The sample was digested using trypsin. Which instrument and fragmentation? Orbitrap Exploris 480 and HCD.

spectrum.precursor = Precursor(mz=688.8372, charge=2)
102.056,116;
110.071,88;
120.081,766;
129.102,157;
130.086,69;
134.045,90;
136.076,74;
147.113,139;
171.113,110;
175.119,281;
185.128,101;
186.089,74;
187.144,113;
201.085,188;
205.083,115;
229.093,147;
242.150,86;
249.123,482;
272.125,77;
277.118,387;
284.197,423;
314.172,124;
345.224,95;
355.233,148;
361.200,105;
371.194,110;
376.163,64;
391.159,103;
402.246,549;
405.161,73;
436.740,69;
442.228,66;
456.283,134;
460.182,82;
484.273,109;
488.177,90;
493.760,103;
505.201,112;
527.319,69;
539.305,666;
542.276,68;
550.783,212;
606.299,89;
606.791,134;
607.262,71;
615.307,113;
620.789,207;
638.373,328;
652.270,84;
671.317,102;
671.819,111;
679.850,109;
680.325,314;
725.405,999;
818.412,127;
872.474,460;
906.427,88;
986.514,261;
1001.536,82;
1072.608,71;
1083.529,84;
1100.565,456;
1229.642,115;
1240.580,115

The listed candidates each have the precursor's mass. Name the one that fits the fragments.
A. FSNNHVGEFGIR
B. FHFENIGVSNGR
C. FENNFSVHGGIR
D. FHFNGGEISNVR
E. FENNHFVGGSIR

FENNFSVHGGIR, labeled C. How many b and y ions does each candidate match? 3 for A, 2 for B, 17 for C, 2 for D and 11 for E.

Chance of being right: 99%
Matched peaks: 175.119 -> y1; 345.224 -> y3; 402.246 -> y4; 539.305 -> y5; 638.373 -> y6; 725.405 -> y7; 872.474 -> y8; 436.740 -> y8²⁺; 986.514 -> y9; 493.760 -> y9²⁺; 1100.565 -> y10; 550.783 -> y10²⁺; 615.307 -> y11²⁺; 277.118 -> b2; 391.159 -> b3; 505.201 -> b4; 652.270 -> b5; 1083.529 -> y10-NH3; 542.276 -> y10-NH3²⁺; 606.299 -> y11-H2O²⁺; 606.791 -> y11-NH3²⁺; 488.177 -> b4-NH3; 249.123 -> a2; 680.325 -> parent-NH3²⁺; 171.113 -> internal GI; 229.093 -> internal NN; 376.163 -> internal NNF; 102.056 -> E immonium; 110.071 -> H immonium; 120.081 -> F immonium